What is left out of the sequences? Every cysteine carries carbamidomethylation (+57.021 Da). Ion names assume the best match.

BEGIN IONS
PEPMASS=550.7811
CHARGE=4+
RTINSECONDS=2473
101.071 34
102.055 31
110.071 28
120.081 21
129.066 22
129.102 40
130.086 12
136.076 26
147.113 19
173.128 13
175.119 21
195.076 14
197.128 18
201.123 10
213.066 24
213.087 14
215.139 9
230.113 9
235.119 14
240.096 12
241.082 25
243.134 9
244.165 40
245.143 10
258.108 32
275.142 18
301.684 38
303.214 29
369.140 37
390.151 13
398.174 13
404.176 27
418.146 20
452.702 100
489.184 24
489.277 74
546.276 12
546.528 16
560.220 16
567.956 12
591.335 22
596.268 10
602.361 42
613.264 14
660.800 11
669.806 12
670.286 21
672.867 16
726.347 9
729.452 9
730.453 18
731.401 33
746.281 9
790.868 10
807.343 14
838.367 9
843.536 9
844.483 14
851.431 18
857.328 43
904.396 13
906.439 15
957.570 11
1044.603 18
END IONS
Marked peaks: {"y4": 489.277, "y5": 602.361, "y5(2+)": 301.684, "b3-NH3": 369.140, "a1": 101.071, "y6": 731.401, "b2": 258.108, "Imm-E": 102.055, "y2": 303.214, "Imm-H": 110.071, "Imm-Y": 136.076, "b2-NH3": 241.082, "y10(2+)": 591.335, "y1": 175.119, "y14(2+)": 851.431, "y9": 1044.603, "precursor-NH3(4+)": 546.528, "y11(2+)": 672.867, "b10-H2O(2+)": 613.264, "y7": 844.483, "internal SL-CO": 173.128, "b2-H2O": 240.096, "y14(3+)": 567.956, "precursor-H2O(4+)": 546.276, "b11-H2O(2+)": 669.806, "y8": 957.570, "y4(2+)": 245.143, "internal SL": 201.123, "b5-H2O": 596.268, "b13-H2O(2+)": 790.868, "a2": 230.113, "internal LE": 243.134, "b7-H2O": 838.367, "b12-H2O(2+)": 726.347, "internal LE-CO": 215.139}
Likeliest peptide: QEQIDNQYHSLLELGEKR
Chance of being right: 99%
Close rivals: none
Mods: none; Calculated mass: 2199.0920 Da; Explained intensity: 53%; Cleavages seen: 12 of 17; From protein: Isoform 3 of Spectrin alpha chain, non-erythrocytic 1 (SPTAN1, Q13813-3); Organism: Homo sapiens; Stretches of unproven order: Q1-E2, Q3-I4, D5-Q7, G15-E16

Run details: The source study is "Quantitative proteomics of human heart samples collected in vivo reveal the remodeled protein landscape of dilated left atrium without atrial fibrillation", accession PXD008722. Derived from Homo sapiens. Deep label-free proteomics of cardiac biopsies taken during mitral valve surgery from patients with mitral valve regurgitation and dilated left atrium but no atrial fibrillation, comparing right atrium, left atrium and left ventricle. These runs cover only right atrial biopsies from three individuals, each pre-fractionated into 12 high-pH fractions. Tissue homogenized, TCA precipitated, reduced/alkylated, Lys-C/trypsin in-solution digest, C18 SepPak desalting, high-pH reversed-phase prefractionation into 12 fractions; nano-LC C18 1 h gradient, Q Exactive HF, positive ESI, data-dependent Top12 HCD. Sample details: material: right atrium biopsy; clinical group: mitral valve regurgitation; fraction: 10. Proteins were cut into peptides with trypsin. Ion dissociation was performed by HCD.